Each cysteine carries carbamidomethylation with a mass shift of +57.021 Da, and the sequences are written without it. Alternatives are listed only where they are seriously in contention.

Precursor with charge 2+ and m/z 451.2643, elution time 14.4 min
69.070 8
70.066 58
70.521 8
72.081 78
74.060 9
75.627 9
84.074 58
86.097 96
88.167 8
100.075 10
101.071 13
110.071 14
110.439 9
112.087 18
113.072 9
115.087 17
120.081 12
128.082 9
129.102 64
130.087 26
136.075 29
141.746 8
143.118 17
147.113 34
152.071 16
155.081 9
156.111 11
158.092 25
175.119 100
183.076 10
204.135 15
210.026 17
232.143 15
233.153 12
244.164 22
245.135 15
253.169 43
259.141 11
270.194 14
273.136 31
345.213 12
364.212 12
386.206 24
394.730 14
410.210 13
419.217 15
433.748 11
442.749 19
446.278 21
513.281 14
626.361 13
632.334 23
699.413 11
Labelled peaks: 175.12 = y1, 446.28 = y4, 632.33 = y6, 394.73 = y7^2+, 270.19 = b2, 513.28 = b5, 626.36 = b6, 364.21 = b7^2+, 158.09 = y1-17, 259.14 = y2-17, 386.21 = y7-17^2+, 253.17 = b2-17, 442.75 = precursor-17^2+, 74.06 = immonium T, 86.10 = immonium L/I, 112.09 = immonium R-17
Candidate: LRGEGITR
Reliability: highly likely
Lower-ranked matches: none found
Formula: C37H68N14O12 | Intensity explained: 38% | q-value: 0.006 | Source protein: Valine--tRNA ligase (valS, Q97S45) | Organism: Streptococcus pneumoniae | Neutral mass: 900.514 Da

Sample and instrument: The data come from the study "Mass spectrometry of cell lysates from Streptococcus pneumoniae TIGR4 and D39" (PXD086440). Species listed for the study: Streptococcus pneumoniae TIGR4 and Streptococcus pneumoniae D39. Sample details: strain: TIGR4; genotype: wild type; material: cell lysate; extract: size-exclusion fractions 4-5, >10 kDa, SDS-PAGE band. The peptides come from proteins digested with trypsin. The peptides were measured on Q Exactive HF.